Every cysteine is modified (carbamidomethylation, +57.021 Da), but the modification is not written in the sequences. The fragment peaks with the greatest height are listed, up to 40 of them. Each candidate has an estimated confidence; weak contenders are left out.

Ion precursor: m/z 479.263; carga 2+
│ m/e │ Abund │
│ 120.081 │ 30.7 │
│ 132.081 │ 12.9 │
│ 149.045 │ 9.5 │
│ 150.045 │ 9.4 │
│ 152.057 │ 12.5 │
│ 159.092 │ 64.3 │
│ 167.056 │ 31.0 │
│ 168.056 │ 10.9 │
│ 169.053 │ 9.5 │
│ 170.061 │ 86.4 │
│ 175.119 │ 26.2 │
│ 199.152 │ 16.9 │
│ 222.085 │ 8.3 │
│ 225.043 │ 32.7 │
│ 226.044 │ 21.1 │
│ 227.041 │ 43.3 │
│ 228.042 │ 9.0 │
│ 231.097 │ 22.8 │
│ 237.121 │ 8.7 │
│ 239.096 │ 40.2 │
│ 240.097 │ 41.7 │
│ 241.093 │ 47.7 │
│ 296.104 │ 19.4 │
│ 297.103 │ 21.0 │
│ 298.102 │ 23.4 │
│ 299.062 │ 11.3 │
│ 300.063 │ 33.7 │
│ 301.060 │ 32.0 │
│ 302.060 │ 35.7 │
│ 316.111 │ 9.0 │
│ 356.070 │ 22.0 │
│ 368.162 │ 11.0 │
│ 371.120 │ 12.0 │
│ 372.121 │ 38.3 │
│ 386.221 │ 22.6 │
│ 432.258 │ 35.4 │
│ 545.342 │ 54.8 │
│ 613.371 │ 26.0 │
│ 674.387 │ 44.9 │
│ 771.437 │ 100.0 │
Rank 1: WPEISAVR
Conf.: 99%
Elemental formula: C44H68N12O12
Calculated mass: 956.5080 Da
Share of listed intensity explained: 30%
Bonds covered: 5 of 7
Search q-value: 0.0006
Protein's organism: Brucella abortus
Measured neutral mass: 956.511 Da
Order not fixed by the main ion series: S5-V7
Peaks accounted for: y7 at 771.437, immonium W at 159.092, y5 at 545.342, y6 at 674.387, y4 at 432.258, y1 at 175.119, y7++ at 386.221

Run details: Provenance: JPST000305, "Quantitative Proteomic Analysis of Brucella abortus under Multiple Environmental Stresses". Sampled organism(s): Brucella abortus. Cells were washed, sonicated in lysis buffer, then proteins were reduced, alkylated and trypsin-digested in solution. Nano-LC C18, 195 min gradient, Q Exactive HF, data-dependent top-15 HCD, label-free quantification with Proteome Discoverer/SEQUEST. The sample: strain: 104-M; material: cells. The peptides result from digestion with trypsin.